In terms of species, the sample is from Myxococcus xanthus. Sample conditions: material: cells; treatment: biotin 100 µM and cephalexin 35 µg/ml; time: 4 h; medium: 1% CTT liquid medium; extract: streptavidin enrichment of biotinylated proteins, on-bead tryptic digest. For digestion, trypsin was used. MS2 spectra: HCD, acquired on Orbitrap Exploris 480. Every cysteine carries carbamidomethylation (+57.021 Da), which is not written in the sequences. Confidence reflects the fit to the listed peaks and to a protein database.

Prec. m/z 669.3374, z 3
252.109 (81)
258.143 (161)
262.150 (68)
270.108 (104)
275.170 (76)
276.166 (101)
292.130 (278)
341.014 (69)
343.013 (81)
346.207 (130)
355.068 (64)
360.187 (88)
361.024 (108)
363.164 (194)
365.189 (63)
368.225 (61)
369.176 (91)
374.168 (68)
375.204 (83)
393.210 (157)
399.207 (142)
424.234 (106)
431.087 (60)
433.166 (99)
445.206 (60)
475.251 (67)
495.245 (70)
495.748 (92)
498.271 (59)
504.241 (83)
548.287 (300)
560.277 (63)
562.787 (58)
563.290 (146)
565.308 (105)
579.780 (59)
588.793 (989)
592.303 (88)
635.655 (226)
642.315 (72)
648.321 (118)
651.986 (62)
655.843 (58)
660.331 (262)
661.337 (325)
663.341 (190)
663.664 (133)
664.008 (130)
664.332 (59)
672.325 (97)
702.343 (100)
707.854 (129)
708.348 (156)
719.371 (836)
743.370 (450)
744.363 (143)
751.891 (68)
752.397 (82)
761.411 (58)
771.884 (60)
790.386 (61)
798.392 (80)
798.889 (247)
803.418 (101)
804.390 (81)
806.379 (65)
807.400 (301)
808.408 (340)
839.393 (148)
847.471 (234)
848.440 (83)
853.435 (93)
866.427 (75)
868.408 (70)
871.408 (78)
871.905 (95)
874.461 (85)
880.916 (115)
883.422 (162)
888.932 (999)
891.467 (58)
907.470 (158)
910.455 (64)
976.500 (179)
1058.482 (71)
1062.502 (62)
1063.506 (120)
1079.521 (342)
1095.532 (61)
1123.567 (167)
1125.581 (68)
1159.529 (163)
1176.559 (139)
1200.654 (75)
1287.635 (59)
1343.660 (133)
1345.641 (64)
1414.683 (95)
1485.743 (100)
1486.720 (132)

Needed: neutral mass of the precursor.
Taking the proton mass 1.00728 off the m/z and then multiplying by 3 gives 2004.990 Da.

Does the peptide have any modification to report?
None.

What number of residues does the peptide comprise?
A total of 17 residues.

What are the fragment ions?
258.143 y2-NH3 | 275.170 y2 | 292.130 int YQ | 346.207 y3 | 360.187 y6++ | 363.164 int YQA | 374.168 int PFE | 375.204 b3-H2O | 393.210 b3 | 424.234 y7++ | 445.206 int PFEA | 475.251 y4 | 504.241 b4-NH3 | 592.303 b5 | 635.655 y16+++ | 663.341 b6 | 663.664 precursor-NH3+++ | 672.325 y11++ | 702.343 y6-NH3 | 707.854 y12++ | 719.371 y6 | 743.370 y13++ | 798.392 y14-H2O++ | 798.889 y14-NH3++ | 807.400 y14++ | 847.471 y7 | 866.427 b15++ | 883.422 b8 | 888.932 y15++ | 976.500 y8 | 1123.567 y9 | 1159.529 b10 | 1287.635 b11 | 1343.660 y11 | 1414.683 y12 | 1485.743 y13

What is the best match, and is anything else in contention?
TKYQAAGYFEKPFEAQK, probability 99%